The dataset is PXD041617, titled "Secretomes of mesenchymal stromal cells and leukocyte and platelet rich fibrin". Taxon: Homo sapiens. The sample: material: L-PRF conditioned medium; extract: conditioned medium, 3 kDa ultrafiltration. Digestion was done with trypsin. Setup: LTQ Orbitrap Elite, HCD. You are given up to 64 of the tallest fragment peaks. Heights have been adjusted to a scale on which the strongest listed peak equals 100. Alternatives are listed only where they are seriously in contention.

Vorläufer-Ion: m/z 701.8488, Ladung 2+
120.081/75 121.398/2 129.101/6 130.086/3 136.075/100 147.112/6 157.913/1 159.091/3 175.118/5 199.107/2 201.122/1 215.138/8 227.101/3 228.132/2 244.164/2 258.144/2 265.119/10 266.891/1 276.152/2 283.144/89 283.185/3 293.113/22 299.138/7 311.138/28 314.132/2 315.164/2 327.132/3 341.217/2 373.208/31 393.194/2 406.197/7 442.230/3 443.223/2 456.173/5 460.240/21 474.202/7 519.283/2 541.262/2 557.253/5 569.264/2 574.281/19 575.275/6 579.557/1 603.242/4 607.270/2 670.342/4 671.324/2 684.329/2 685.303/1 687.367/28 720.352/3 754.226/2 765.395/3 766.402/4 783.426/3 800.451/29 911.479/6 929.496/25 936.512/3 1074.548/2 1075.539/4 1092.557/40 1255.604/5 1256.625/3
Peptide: FYYEILNSPEK
Certainty: 99%
PTMs: none | Precursor mass error: +1.0 ppm | Backbone bonds with an ion: 9 of 10 | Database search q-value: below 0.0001 | Precursor neutral mass: 1401.683 Da | Peptide ends: one end was not made by the enzyme | Residues whose order the peaks leave open: F1-Y2
Matched peaks:
147.112 → y1
276.152 → y2
373.208 → y3
460.240 → y4
574.281 → y5
687.367 → y6
800.451 → y7
929.496 → y8
1092.557 → y9
311.138 → b2
474.202 → b3
603.242 → b4
129.101 → y1-H2O
130.086 → y1-NH3
258.144 → y2-H2O
442.230 → y4-H2O
557.253 → y5-NH3
670.342 → y6-NH3
783.426 → y7-NH3
911.479 → y8-H2O
1074.548 → y9-H2O
1075.539 → y9-NH3
283.144 → a2
199.107 → internal-PE-CO
227.101 → internal-PE
228.132 → internal-LN
265.119 → internal-YE-CO
293.113 → internal-YE
299.138 → internal-YY-CO
314.132 → internal-SPE
315.164 → internal-LNS
327.132 → internal-YY
341.217 → internal-ILN
406.197 → internal-YEI
456.173 → internal-YYE
519.283 → internal-YEIL
120.081 → imm F
136.075 → imm Y